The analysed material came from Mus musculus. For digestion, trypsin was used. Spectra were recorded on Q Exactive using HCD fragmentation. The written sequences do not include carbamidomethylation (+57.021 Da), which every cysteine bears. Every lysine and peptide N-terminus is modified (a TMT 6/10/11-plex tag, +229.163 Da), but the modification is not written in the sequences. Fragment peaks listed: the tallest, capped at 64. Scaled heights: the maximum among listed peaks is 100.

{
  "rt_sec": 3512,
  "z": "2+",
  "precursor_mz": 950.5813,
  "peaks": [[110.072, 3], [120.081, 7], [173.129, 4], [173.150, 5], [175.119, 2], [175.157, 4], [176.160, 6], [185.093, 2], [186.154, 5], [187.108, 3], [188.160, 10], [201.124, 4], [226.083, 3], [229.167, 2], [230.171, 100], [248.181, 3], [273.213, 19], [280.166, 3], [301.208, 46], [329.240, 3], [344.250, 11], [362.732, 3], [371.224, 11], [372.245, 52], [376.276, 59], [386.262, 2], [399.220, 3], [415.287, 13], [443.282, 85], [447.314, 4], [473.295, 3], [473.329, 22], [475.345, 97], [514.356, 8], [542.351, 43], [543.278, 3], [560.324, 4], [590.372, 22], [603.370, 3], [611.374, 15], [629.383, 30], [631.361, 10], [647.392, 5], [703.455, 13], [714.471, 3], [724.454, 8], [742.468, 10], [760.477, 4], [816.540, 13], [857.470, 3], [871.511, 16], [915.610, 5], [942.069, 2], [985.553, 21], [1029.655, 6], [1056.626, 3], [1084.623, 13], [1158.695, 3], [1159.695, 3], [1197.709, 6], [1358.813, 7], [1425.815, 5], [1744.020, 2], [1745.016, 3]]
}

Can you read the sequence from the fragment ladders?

Given a precursor m/z of 950.5813 and a charge of 2+, the neutral mass equals 1899.148 Da.

y series, read from the C-terminus, beginning at water plus a proton (19.018):
y1 376.276: +357.258 = K(+229.16)
y2 475.345: +99.069 = V
y3 590.372: +115.027 = D
y4 703.455: +113.083 = L/I
y5 816.540: +113.085 = L/I
y6 915.610: +99.070 = V
y7 1029.655: +114.045 = N
y8 1158.695: +129.040 = E
y10 1358.813: +200.118 = maybe L/I + S, or T + V; order not shown
How far from the last y ion to MH+? 541.34 = a stretch of undetermined residues

The b series goes from the N-terminus, and its starting value is a proton (1.007):
b1 301.208: +300.201 = A with the terminal +229.16
b2 372.245: +71.037 = A
b3 443.282: +71.037 = A
b4 542.351: +99.069 = V
b5 629.383: +87.032 = S
b6 742.468: +113.085 = L/I
b7 871.511: +129.043 = E
b8 985.553: +114.042 = N
b9 1084.623: +99.070 = V
b10 1197.709: +113.086 = L/I
b12 1425.815: +228.106 = maybe D + L/I, or E + V, or M + P; order not shown
Last b -> MH+ - H2O (whole peptide): 456.33 = maybe K(+229.16) + V; order not shown

It matches AAAVSLENVLLDVK, which is 1899.145 Da by calculation. The ladders do not distinguish L from I.

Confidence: 0.99
Matched peaks:
* 173.129 = int. SL-CO
* 187.108 = int. VS
* 201.124 = int. SL
* 230.171 = whole tag
* 273.213 = a1
* 301.208 = b1
* 344.250 = a2
* 372.245 = b2
* 376.276 = y1
* 415.287 = a3
* 443.282 = b3
* 475.345 = y2
* 514.356 = a4
* 542.351 = b4
* 590.372 = y3
* 611.374 = b5-H2O
* 629.383 = b5
* 703.455 = y4
* 714.471 = a6
* 724.454 = b6-H2O
* 742.468 = b6
* 816.540 = y5
* 871.511 = b7
* 915.610 = y6
* 942.069 = p-NH3++
* 985.553 = b8
* 1029.655 = y7
* 1056.626 = a9
* 1084.623 = b9
* 1158.695 = y8
* 1159.695 = y8 M+1
* 1197.709 = b10
* 1358.813 = y10
* 1425.815 = b12